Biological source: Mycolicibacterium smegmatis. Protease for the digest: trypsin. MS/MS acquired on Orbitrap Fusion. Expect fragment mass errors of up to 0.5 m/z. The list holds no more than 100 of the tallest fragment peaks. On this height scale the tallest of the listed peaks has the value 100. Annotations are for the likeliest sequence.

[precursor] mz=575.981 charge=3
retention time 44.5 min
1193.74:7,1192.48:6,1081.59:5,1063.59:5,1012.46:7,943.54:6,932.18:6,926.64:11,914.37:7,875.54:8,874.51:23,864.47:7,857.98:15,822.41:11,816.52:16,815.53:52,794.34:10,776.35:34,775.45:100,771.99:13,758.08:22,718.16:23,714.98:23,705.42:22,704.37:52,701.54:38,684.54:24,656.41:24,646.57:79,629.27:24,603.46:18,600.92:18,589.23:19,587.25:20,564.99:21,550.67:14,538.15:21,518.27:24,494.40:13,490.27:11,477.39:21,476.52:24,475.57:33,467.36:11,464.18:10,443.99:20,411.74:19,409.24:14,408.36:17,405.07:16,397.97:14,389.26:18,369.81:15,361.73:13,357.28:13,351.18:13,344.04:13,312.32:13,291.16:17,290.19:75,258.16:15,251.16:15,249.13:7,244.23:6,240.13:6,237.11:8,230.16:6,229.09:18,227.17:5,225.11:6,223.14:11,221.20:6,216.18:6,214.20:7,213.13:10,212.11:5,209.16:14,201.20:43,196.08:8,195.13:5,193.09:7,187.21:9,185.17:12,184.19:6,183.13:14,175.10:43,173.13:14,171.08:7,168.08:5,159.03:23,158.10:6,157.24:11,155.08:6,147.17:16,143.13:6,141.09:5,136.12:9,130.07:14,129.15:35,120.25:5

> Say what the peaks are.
{"y1": 147.17, "y3": 389.26, "y4": 490.27, "y5": 603.46, "y7": 815.53, "y7(2+)": 408.36, "y8": 943.54, "y10": 1193.74, "y12(2+)": 701.54, "y13(2+)": 758.08, "b2": 212.11, "b6": 646.57, "y1-H2O": 129.15, "y9-NH3": 1063.59, "y7 iso1": 816.52}

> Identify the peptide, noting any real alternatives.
{"NPLAHLHQPDITLEK": "99%"}

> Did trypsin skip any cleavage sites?
Zero missed sites.

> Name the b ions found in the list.
b2 and b6.

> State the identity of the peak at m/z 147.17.
m/z 147.17 is assigned as y1, that is, the last residue (K), charge 1+.